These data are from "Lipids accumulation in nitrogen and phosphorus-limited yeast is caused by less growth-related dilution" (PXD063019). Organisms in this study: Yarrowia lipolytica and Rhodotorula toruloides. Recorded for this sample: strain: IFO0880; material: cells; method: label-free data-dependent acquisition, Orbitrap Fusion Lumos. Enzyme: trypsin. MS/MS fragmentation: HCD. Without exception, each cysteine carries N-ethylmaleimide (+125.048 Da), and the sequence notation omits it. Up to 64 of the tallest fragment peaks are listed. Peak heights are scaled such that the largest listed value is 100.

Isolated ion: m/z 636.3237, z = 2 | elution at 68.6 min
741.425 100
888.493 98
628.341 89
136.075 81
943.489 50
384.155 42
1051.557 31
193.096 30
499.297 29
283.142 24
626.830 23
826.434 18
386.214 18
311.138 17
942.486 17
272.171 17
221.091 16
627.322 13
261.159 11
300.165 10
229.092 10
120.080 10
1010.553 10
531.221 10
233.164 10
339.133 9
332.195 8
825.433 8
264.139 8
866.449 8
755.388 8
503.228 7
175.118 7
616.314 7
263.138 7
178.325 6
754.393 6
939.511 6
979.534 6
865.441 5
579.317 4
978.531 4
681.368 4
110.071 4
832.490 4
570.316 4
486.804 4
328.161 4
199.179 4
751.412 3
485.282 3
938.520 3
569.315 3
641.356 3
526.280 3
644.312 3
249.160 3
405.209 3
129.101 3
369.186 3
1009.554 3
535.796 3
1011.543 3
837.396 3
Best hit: GYYFIEINPR
Probability correct: 99%
PTMs: none | Monoisotopic mass: 1270.6346 Da | Error: -1.4 ppm | Intensity explained: 70% | Bond coverage: 8 of 9 | Residues the ladder does not order: G1-Y2
Identified fragments:
* 120.080 = imm F
* 136.075 = imm Y
* 175.118 = y1
* 193.096 = a2
* 221.091 = b2
* 233.164 = FI-CO internal
* 261.159 = FI internal
* 272.171 = y2
* 283.142 = YF-CO internal
* 311.138 = YF internal
* 369.186 = y3-NH3
* 384.155 = b3
* 386.214 = y3
* 499.297 = y4
* 503.228 = a4
* 526.280 = y8 2+
* 531.221 = b4
* 616.314 = a5
* 627.322 = prec-H2O 2+
* 628.341 = y5
* 644.312 = b5
* 741.425 = y6
* 888.493 = y7
* 1051.557 = y8